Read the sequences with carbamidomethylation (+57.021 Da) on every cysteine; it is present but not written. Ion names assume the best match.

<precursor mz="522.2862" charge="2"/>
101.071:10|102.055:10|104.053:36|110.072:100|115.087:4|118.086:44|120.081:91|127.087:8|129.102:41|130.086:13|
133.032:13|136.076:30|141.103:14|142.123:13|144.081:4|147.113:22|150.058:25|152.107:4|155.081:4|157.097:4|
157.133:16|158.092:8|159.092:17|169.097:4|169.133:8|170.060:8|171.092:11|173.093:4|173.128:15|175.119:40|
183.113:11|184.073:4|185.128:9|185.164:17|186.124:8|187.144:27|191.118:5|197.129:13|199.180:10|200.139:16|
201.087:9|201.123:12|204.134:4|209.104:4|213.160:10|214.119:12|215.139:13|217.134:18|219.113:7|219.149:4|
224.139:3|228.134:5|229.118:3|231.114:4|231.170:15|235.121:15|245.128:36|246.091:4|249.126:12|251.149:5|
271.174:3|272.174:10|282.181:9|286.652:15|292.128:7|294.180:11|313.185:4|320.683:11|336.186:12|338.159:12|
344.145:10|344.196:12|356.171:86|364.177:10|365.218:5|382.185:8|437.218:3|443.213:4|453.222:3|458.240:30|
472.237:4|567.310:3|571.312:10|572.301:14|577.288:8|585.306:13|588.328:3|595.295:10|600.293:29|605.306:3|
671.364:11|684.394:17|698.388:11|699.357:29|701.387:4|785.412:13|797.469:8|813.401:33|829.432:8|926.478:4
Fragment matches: 147.11 [y1]; 294.18 [y2]; 365.22 [y3]; 585.31 [y5]; 698.39 [y6]; 829.43 [y7]; 215.14 [b2]; 129.10 [y1-H2O]; 130.09 [y1-NH3]; 197.13 [b2-H2O]; 187.14 [a2]; 292.13 [internal-GYA]; 104.05 [M immonium]; 120.08 [F immonium]; 136.08 [Y immonium]
Suggested sequence: LTMLGYAFK
Certainty: 0.99
Next best: n/a
Chemical formula: C50H78N10O12S
Mass error: +5.5 ppm
Matched intensity: 24%
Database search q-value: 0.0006
Protein match: UDP-glucose 6-dehydrogenase (NCU04936, V5IN23)
Taxon: Neurospora crassa
Order not fixed by the main ion series: L1-T2, G5-Y6

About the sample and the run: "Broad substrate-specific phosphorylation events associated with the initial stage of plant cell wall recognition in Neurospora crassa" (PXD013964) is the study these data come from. The specimen is from Neurospora crassa. Sample details: strain: FGSC 2489; genotype: wild type; medium: Vogel's salts, pre-grown on 2% sucrose; treatment: glucomannodextrins; dose: 2 mM; time: 2 minute. Protein digestion was performed with trypsin. The peptides were measured on Q Exactive.